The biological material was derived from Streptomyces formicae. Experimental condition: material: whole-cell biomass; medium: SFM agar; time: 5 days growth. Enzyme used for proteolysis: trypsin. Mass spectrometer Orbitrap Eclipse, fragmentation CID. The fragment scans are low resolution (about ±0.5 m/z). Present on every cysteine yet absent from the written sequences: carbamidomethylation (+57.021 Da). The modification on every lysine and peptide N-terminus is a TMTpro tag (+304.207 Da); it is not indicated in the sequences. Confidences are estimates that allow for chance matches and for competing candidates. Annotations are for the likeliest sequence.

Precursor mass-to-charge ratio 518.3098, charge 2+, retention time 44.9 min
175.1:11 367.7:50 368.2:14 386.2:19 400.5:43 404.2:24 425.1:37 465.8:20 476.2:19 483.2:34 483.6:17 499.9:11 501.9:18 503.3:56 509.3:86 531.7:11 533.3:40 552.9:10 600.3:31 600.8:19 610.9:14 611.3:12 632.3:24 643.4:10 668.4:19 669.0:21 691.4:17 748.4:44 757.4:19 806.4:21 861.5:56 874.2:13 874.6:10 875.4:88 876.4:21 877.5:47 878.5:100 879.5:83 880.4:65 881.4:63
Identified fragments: 175.1 y1 +R, 503.3 y5, 632.3 y6 +E, 404.2 b1 +V, 533.3 b2 +E, 691.4 b4 +SA, 748.4 b5 +G, 861.5 b6 +I, 509.3 precursor-18(2+)
Call: VESAGIR
Match confidence: very strong, 99%
Formula: C38[13C]7H79N11[15N]2O14 | Monoisotopic mass: 1034.6045 Da | Error: +0.5 ppm | Bond coverage: 5 of 6 | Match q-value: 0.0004 | Organism: Streptomyces formicae | Order not fixed by the main ion series: S3-A4